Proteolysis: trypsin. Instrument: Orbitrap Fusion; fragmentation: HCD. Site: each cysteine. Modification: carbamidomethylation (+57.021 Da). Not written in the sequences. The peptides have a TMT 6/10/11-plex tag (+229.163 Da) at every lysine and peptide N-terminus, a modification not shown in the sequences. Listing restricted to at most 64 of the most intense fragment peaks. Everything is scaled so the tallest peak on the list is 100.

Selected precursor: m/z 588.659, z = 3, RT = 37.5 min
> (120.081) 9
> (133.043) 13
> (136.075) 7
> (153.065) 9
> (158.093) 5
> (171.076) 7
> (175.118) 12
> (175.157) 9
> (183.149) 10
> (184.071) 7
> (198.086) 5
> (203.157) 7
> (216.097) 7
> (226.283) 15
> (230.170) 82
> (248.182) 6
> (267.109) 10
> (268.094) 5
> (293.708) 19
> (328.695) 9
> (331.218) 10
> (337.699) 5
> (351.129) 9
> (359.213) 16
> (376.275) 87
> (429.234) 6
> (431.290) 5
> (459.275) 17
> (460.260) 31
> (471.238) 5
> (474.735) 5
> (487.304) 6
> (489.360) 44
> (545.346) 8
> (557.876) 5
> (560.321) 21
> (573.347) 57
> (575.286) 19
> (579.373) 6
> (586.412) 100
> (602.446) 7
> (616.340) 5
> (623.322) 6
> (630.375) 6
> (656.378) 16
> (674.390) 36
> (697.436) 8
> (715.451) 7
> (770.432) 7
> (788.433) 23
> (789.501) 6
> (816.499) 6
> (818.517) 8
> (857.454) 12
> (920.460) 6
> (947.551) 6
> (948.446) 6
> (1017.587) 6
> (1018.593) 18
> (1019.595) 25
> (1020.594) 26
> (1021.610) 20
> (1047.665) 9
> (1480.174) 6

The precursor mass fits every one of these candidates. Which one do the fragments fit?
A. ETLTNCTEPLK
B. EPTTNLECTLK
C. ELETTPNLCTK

Answer: A, ETLTNCTEPLK. b and y ions with a match: 11 for A, 3 for B and 2 for C.

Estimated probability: 0.99
Annotation:
y1 376.275
y2 489.360
y3 586.412
y3++ 293.708
y4 715.451
y5 816.499
b1 359.213
b2 460.260
b3 573.347
b4 674.390
b5 788.433
y4-H2O 697.436
b4-H2O 656.378
b5-H2O 770.432
a1 331.218
a3 545.346
TN-H2O internal 198.086
TN internal 216.097
immonium C(cam) 133.043
whole tag 230.170